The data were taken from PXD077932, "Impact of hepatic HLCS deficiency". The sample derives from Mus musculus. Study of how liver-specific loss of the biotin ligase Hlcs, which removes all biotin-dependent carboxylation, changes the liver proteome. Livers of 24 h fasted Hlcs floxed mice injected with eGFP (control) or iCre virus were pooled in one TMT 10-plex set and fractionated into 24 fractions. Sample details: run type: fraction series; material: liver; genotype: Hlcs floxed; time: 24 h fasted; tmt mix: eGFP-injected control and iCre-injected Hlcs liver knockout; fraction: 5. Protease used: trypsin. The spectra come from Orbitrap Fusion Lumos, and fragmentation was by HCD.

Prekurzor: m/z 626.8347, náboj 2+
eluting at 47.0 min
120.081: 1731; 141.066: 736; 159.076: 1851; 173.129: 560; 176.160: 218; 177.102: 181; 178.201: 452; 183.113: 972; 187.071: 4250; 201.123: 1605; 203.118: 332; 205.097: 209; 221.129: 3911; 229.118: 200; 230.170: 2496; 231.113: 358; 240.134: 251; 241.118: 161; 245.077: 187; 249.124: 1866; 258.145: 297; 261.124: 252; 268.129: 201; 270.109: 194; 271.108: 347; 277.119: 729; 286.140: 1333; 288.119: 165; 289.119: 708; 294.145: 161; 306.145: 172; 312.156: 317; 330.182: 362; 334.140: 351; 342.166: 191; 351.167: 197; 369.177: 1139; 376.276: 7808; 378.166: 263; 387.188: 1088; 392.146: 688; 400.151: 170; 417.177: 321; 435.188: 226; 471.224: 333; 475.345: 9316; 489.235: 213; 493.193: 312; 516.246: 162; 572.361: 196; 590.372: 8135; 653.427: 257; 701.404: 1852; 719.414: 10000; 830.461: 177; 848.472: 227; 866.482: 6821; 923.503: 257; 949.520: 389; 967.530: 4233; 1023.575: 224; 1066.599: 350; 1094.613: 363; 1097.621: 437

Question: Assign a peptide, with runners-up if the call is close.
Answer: GEVTFEDVK(+229.16)
Chance of being right: 99%

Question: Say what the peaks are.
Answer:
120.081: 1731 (imm. F); 141.066: 736 (none); 159.076: 1851 (a(2)); 173.129: 560 (int. VT-CO); 176.160: 218 (none); 177.102: 181 (none); 178.201: 452 (none); 183.113: 972 (int. VT-H2O); 187.071: 4250 (b(2)); 201.123: 1605 (int. VT); 203.118: 332 (none); 205.097: 209 (none); 221.129: 3911 (int. TF-CO); 229.118: 200 (int. EV); 230.170: 2496 (intact tag); 231.113: 358 (int. TF-H2O); 240.134: 251 (none); 241.118: 161 (none); 245.077: 187 (int. ED); 249.124: 1866 (int. TF); 258.145: 297 (a(3)); 261.124: 252 (none); 268.129: 201 (b(3)-H2O); 270.109: 194 (none); 271.108: 347 (none); 277.119: 729 (int. FE); 286.140: 1333 (b(3)); 288.119: 165 (none); 289.119: 708 (none); 294.145: 161 (none); 306.145: 172 (none); 312.156: 317 (none); 330.182: 362 (none); 334.140: 351 (none); 342.166: 191 (none); 351.167: 197 (none); 369.177: 1139 (b(4)-H2O); 376.276: 7808 (y(1)); 378.166: 263 (int. TFE); 387.188: 1088 (b(4)); 392.146: 688 (int. FED); 400.151: 170 (none); 417.177: 321 (none); 435.188: 226 (none); 471.224: 333 (none); 475.345: 9316 (y(2)); 489.235: 213 (none); 493.193: 312 (int. TFED); 516.246: 162 (b(5)-H2O); 572.361: 196 (y(3)-H2O); 590.372: 8135 (y(3)); 653.427: 257 (none); 701.404: 1852 (y(4)-H2O); 719.414: 10000 (y(4)); 830.461: 177 (none); 848.472: 227 (y(5)-H2O); 866.482: 6821 (y(5)); 923.503: 257 (none); 949.520: 389 (y(6)-H2O); 967.530: 4233 (y(6)); 1023.575: 224 (none); 1066.599: 350 (y(7)); 1094.613: 363 (none); 1097.621: 437 (none)

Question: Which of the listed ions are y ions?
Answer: y1, y2, y3, y4, y5, y6 and y7.

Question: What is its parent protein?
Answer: Electrogenic aspartate/glutamate antiporter SLC25A13, mitochondrial (Slc25a13, Q9QXX4), residues 105 to 113.

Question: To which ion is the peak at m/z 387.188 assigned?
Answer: The ion b(4) gives the peak at m/z 387.188; it corresponds to the first 4 residues (GEVT), charge 1+.